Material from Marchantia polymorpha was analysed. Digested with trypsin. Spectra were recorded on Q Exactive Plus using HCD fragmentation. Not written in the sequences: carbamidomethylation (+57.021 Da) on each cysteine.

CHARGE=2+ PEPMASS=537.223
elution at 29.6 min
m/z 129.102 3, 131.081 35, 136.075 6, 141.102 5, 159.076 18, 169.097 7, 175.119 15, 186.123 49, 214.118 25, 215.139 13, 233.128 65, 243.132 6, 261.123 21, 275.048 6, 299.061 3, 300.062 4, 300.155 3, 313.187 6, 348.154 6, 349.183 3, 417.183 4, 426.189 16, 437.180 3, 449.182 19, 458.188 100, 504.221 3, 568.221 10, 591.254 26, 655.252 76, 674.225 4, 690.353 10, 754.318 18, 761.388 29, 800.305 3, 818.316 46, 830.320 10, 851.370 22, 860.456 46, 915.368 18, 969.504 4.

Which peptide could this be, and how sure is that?
SAPYSMM(+15.99)DR
Chance of being right: 95%

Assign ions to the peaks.
a2+ 131.081 | imm. Y 136.075 | int(AP-CO) 141.102 | b2+ 159.076 | int(AP) 169.097 | y1+ 175.119 | int(PY-CO) 233.128 | int(PY) 261.123 | int(PYS) 348.154 | y7-CH4SO++ 426.189 | y3+ 437.180 | y7-H2O++ 449.182 | y7++ 458.188 | y4-CH4SO+ 504.221 | y4+ 568.221 | y5-CH4SO+ 591.254 | y5+ 655.252 | y6-CH4SO+ 754.318 | y6-H2O+ 800.305 | y6+ 818.316 | y7-CH4SO+ 851.370 | y7+ 915.368